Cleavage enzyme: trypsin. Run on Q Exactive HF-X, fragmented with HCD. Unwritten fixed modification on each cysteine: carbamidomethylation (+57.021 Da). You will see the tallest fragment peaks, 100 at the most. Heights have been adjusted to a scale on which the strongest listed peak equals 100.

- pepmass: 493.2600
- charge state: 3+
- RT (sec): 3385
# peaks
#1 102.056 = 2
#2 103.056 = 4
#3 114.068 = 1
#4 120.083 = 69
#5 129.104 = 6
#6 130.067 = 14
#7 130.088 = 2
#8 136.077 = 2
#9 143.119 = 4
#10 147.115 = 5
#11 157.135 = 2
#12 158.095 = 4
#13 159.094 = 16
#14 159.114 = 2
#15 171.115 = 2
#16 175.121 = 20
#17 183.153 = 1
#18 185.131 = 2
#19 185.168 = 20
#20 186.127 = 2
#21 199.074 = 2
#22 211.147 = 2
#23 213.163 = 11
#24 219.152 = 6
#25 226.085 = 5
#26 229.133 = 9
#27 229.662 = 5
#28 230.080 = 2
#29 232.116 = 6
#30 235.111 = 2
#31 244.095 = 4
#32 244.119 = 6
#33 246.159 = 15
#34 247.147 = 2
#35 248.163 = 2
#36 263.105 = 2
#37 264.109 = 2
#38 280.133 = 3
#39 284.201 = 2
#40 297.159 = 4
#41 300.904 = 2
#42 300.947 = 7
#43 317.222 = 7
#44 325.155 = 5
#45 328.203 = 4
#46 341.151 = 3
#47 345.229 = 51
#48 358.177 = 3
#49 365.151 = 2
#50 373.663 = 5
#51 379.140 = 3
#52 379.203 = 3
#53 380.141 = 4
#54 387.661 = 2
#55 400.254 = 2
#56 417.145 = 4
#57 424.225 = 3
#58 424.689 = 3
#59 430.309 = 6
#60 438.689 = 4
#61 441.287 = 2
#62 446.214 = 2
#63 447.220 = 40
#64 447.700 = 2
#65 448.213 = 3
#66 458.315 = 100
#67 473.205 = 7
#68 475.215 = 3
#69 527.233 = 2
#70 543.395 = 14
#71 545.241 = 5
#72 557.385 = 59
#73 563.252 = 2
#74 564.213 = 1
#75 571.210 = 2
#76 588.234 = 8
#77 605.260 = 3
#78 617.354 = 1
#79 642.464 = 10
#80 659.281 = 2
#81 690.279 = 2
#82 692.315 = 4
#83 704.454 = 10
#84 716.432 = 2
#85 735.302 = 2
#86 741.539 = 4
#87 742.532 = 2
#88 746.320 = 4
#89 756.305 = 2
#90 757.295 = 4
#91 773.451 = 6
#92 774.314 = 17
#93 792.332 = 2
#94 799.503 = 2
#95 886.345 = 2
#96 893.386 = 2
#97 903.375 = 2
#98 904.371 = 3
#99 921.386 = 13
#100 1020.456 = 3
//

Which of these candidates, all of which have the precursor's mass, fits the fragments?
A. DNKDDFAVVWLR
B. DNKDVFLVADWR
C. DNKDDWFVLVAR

DNKDDWFVLVAR, option C.

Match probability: 99%
Peaks accounted for: 120.083 immonium F, 143.119 VA-CO internal, 158.095 y1-NH3, 159.094 immonium W, 171.115 VA internal, 175.121 y1, 185.168 VL-CO internal, 213.163 VL internal, 219.152 FV-CO internal, 229.133 y2-NH3, 229.662 y4²⁺, 230.080 b2, 246.159 y2, 247.147 FV internal, 284.201 LVA internal, 328.203 y3-NH3, 341.151 b3-NH3, 345.229 y3, 358.177 b3, 387.661 b6²⁺, 417.145 DDW internal, 441.287 y4-NH3, 458.315 y4, 473.205 b4, 545.241 KDDW internal, 557.385 y5, 564.213 DDWF internal, 571.210 b5-NH3, 588.234 b5, 704.454 y6, 746.320 a6, 756.305 b6-H2O, 757.295 b6-NH3, 774.314 b6, 893.386 a7, 903.375 b7-H2O, 921.386 b7, 1020.456 b8